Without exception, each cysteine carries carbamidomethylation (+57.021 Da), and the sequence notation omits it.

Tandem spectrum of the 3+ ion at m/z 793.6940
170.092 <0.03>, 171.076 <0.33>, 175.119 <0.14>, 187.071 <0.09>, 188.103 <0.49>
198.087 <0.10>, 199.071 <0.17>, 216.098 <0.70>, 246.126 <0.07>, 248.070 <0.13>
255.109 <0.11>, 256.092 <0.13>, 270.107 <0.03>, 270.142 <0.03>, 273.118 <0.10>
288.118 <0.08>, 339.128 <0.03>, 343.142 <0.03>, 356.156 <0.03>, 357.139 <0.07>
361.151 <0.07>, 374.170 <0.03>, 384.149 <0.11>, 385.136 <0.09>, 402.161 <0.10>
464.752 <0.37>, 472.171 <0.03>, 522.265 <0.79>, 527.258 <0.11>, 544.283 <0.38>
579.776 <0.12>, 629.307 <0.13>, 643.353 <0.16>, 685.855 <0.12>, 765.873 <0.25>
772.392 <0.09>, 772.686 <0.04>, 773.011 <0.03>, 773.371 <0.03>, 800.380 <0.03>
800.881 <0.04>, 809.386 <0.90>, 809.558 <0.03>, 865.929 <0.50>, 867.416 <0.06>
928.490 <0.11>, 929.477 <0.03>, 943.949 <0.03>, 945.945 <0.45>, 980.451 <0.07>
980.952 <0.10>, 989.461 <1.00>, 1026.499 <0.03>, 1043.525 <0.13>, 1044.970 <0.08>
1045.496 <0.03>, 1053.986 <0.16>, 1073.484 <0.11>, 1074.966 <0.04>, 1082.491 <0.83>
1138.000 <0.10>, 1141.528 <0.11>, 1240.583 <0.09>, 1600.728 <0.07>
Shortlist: {"NTGESCLSCIVDDREVPGNTR": "99%"}
PTMs: only the fixed ones; Backbone bonds with an ion: 16 of 20; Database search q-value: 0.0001; Protein: Uncharacterized protein (DPMN_031324, A0A9D4RH80); Location: 2125-2145; Precursor neutral mass: 2378.060 Da; Order not fixed by the main ion series: N1-T2, P17-T20
Peaks accounted for: 989.46 y17++, 809.39 y14++, 1082.49 y19++, 522.27 y9++, 216.10 b2, 865.93 y15++, 188.10 a2, 945.95 y16++, 544.28 y5, 464.75 y8++, 765.87 y13++, 199.07 b2-NH3, 643.35 y6, 1053.99 y18++, 175.12 y1, 1043.53 y9, 248.07 int SC, 256.09 b3-NH3, 629.31 y11++, 685.86 y12++, 579.78 y10++, 527.26 y5-NH3, 384.15 b4-H2O, 255.11 b3-H2O, 1073.48 y19-H2O++, 1141.53 y10-NH3, 928.49 y8, 198.09 b2-H2O, 980.95 y17-NH3++, 273.12 b3, 402.16 b4, 385.14 b4-NH3, 1240.58 y11-NH3, 772.39 y7, 187.07 int GE, 288.12 int TGE, 1044.97 y18-H2O++, 980.45 y17-H2O++, 1600.73 y14-NH3, 800.88 y14-NH3++, 1026.50 y9-NH3, 472.17 b5-NH3, 374.17 a4, 270.11 int TGE-H2O, 800.38 y14-H2O++

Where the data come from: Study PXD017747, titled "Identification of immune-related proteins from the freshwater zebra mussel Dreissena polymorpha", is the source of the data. The material is from Dreissena polymorpha. Digestion: trypsin. For these measurements the instrument was Q Exactive HF.